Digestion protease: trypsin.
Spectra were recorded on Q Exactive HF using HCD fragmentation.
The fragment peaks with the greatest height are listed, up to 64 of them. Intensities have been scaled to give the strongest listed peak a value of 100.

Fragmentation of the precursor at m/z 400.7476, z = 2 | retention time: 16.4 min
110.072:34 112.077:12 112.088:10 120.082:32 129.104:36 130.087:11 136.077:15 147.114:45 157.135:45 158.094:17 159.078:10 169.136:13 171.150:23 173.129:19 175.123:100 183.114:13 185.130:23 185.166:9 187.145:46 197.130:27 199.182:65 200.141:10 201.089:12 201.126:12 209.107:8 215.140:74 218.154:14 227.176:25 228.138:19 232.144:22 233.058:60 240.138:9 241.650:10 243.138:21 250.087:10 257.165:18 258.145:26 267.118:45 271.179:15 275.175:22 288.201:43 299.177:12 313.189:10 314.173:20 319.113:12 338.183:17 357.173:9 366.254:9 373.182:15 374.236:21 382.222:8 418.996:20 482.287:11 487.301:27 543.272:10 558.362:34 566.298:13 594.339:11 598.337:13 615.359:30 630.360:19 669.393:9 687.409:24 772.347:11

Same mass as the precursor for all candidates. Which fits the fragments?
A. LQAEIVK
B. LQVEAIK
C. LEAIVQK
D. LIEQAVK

LEAIVQK (C).

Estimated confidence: near certain
Assigned peaks: a2+ (215.14) | y1+ (147.11) | y1-H2O+ (129.10) | y5+ (558.36) | y2-NH3+ (258.15) | y6+ (687.41) | y2+ (275.18) | b2+ (243.14) | y3+ (374.24) | b3+ (314.17) | y2-H2O+ (257.17) | y1-NH3+ (130.09) | y6-H2O+ (669.39)